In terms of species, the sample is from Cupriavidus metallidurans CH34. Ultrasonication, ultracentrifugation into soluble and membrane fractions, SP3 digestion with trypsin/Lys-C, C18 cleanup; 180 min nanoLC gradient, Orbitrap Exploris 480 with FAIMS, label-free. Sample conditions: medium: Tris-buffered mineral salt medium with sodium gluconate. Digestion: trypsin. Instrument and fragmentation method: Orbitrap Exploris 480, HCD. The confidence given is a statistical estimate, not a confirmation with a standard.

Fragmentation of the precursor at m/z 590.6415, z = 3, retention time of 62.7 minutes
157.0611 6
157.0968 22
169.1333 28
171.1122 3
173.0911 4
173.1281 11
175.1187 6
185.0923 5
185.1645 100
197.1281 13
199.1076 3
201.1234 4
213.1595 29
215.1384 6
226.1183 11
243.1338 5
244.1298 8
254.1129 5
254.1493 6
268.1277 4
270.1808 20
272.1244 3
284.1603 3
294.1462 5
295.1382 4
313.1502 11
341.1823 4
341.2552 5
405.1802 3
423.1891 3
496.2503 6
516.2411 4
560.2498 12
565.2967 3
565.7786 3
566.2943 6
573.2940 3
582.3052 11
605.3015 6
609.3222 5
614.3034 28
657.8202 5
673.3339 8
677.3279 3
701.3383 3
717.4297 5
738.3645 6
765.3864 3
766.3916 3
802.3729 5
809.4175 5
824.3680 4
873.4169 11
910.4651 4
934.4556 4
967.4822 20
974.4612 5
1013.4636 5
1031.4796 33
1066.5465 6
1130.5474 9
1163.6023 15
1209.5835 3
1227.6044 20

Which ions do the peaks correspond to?
157.0968 -> VG internal; 169.1333 -> PV-CO internal; 173.0911 -> TA internal; 185.0923 -> SP internal; 185.1645 -> a2; 197.1281 -> PV internal; 213.1595 -> b2; 215.1384 -> EL-CO internal; 226.1183 -> GVS-H2O internal; 243.1338 -> EL internal; 244.1298 -> GVS internal; 254.1129 -> SSP-H2O internal; 254.1493 -> PVG internal; 270.1808 -> b3; 272.1244 -> SSP internal; 284.1603 -> SPV internal; 294.1462 -> y2; 341.1823 -> SPVG internal; 405.1802 -> y3-H2O; 423.1891 -> y3; 496.2503 -> y4-CH4SO; 516.2411 -> y9++; 560.2498 -> y4; 565.7786 -> y10++; 582.3052 -> y11-CH4SO++; 605.3015 -> y11-H2O++; 614.3034 -> y11++; 657.8202 -> y12++; 673.3339 -> y5; 701.3383 -> y13++; 802.3729 -> y6; 809.4175 -> y7-CH4SO; 873.4169 -> y7; 910.4651 -> y8-CH4SO; 967.4822 -> y9-CH4SO; 974.4612 -> y8; 1013.4636 -> y9-H2O; 1031.4796 -> y9; 1066.5465 -> y10-CH4SO; 1130.5474 -> y10; 1163.6023 -> y11-CH4SO; 1209.5835 -> y11-H2O; 1227.6044 -> y11

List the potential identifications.
LVGVSSPVGTAELHEM(+15.99)K [secure, 99%]

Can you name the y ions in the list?
y2, y3, y4, y5, y6, y7, y8, y9, y10, y11, y12 and y13.

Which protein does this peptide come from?
Copper chaperone PCu(A)C (Rmet_0137, Q1LS53), residues 62 to 78.